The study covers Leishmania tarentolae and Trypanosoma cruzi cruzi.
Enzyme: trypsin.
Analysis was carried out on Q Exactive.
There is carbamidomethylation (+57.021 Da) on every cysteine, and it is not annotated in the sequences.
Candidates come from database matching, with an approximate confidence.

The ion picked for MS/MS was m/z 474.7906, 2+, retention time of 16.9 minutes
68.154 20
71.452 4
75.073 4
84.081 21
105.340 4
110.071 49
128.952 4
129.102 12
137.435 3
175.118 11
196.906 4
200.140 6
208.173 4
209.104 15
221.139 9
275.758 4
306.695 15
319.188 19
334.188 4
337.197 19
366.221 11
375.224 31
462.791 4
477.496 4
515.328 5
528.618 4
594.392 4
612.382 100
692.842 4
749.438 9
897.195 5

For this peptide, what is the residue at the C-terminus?
Arginine, symbol R.

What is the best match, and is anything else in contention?
  KAHPVLQR, probability 99%

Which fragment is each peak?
{"175.118": "y1", "515.328": "y4", "612.382": "y5", "306.695": "y5++", "749.438": "y6", "375.224": "y6++", "200.140": "b2", "337.197": "b3", "319.188": "b3-H2O", "209.104": "internal-AH", "334.188": "internal-HPV", "84.081": "imm. K-NH3", "110.071": "imm. H"}

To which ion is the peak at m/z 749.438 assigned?
That peak, m/z 749.438, is y6: the last 6 residues (HPVLQR), charge 1+.

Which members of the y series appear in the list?
y1, y4, y5 and y6.